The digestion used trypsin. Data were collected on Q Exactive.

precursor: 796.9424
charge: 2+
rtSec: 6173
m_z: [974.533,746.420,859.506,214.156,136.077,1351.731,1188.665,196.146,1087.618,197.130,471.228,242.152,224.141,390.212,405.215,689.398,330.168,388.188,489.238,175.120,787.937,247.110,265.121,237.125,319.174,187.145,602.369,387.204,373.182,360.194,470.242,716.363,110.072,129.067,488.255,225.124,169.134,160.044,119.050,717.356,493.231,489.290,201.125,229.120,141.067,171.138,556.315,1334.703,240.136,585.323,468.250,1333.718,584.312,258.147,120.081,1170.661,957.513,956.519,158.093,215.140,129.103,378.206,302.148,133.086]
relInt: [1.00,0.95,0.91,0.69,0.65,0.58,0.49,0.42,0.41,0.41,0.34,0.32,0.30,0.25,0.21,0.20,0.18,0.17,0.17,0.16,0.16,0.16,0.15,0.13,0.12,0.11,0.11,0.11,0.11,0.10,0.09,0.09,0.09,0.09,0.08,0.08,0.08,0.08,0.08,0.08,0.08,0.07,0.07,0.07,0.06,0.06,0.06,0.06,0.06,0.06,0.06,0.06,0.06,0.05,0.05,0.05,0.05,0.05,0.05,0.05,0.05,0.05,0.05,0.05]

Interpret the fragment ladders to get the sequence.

The precursor's neutral mass is 1591.870 Da, given m/z 796.9424 and charge 2+.

y series, C-terminal end first, starting from the mass of water plus a proton (19.018):
y1 175.120: +156.102 = R
y3 319.174: +144.054 = a gap that may be G + S (this step gives no order)
y4 390.212: +71.038 = A
y6 602.369: +212.157 = a gap that may be L/I + V (this step gives no order)
y7 689.398: +87.029 = S
y8 746.420: +57.022 = G
y9 859.506: +113.086 = L/I
y10 974.533: +115.027 = D
y11 1087.618: +113.085 = L/I
y12 1188.665: +101.047 = T
y13 1351.731: +163.066 = Y
What is left from the last y ion to MH+: 241.15 = a gap that may be L/I + Q (this step gives no order)

b ladder, read from the N-terminal end, beginning with a proton (1.007):
b2 242.152: +241.145 = a gap that may be L/I + Q (this step gives no order)
b3 405.215: +163.063 = Y

Sequence with mass gaps: {241.145}YTLDLGS{212.157}A{144.054}R. I and L are not distinguished.

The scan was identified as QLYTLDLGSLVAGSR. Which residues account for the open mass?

QL accounts for the 241.145 gap (calc. 241.143).
LV accounts for the 212.157 gap (calc. 212.152).
GS accounts for the 144.054 gap (calc. 144.053).
Whole peptide: calculated 1591.857 Da, measured 1591.870.

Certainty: 99%
Marked peaks:
m/z 129.067: internal AG
m/z 136.077: imm(Y)
m/z 158.093: y1-NH3
m/z 175.120: y1
m/z 187.145: internal TL-CO
m/z 197.130: internal TL-H2O
m/z 201.125: internal SL
m/z 214.156: a2
m/z 215.140: internal TL
m/z 224.141: b2-H2O
m/z 225.124: b2-NH3
m/z 229.120: internal LD
m/z 237.125: internal YT-CO
m/z 240.136: internal LGS-H2O
m/z 242.152: b2
m/z 247.110: internal YT-H2O
m/z 258.147: internal LGS
m/z 265.121: internal YT
m/z 302.148: y3-NH3
m/z 319.174: y3
m/z 330.168: internal TLD
m/z 360.194: internal LYT-H2O
m/z 373.182: y4-NH3
m/z 378.206: internal LYT
m/z 387.204: b3-H2O
m/z 388.188: b3-NH3
m/z 390.212: y4
m/z 405.215: b3
m/z 488.255: b4-H2O
m/z 489.238: b4-NH3
m/z 493.231: internal YTLD
m/z 602.369: y6
m/z 689.398: y7
m/z 716.363: b6-H2O
m/z 717.356: b6-NH3
m/z 746.420: y8
m/z 787.937: prec-H2O^2
m/z 859.506: y9
m/z 956.519: y10-H2O
m/z 957.513: y10-NH3
m/z 974.533: y10
m/z 1087.618: y11
m/z 1170.661: y12-H2O
m/z 1188.665: y12
m/z 1333.718: y13-H2O
m/z 1334.703: y13-NH3
m/z 1351.731: y13